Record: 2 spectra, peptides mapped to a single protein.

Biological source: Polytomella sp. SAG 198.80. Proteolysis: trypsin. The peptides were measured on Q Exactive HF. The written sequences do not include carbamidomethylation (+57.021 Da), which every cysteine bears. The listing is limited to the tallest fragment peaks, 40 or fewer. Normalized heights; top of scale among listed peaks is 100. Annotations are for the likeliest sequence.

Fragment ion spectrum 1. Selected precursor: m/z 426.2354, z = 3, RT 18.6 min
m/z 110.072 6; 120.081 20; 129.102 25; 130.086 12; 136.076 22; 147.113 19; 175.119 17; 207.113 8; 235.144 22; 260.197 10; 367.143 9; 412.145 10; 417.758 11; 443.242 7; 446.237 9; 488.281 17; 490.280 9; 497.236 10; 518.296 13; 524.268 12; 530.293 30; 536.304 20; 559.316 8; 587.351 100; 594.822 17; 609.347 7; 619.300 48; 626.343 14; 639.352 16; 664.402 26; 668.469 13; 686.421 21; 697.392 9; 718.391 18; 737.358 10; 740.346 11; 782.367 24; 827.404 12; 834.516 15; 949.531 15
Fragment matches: y1 +K 147.113 | y2 +I 260.197 | y4 +EF 536.304 | y5 +K 664.402 | y7 +GI 834.516 | y7^2 417.758 | y8 +D 949.531 | y1-H2O 129.102 | y1-NH3 130.086 | y4-H2O 518.296 | y9-H2O^2 530.293 | y10-NH3^2 594.822 | imm F 120.081
ID: AQQDGIKEFIK
Chance of being right: 0.99

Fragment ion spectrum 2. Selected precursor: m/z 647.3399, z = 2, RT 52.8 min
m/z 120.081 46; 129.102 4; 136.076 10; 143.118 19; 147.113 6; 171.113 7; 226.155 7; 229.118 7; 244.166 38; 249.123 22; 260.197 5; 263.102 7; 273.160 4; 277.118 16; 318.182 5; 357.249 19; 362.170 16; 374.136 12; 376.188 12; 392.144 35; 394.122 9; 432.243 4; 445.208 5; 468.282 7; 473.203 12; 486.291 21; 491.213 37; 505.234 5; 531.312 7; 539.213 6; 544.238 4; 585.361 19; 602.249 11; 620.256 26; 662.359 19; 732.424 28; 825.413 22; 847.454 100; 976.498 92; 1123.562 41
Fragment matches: y1 +K 147.113 | y2 +P 244.166 | y3 +L 357.249 | y4 +E 486.291 | y5 +V 585.361 | y6 +F 732.424 | y7 +D 847.454 | y8 +E 976.498 | y9 +F 1123.562 | b2 +GL 171.113 | b3 +F 318.182 | y1-H2O 129.102 | y2-H2O 226.155 | y4-H2O 468.282 | b5-H2O 544.238 | a2 143.118 | VE internal 229.118 | FE-CO internal 249.123 | DF internal 263.102 | FE internal 277.118 | DFV internal 362.170 | FED-H2O internal 374.136 | FVE internal 376.188 | FED internal 392.144 | EDFV internal 491.213 | FEDF internal 539.213 | imm F 120.081
ID: GLFEDFVELPK
Chance of being right: 0.99

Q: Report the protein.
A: Uncharacterized protein (PPAR00522_LOCUS14434, A0A7S0YJM7, Polytomella parva).

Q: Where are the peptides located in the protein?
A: GLFEDFVELPK (2-12), AQQDGIKEFIK (13-23).

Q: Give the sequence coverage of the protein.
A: That is 22 of 207 residues, so 11%.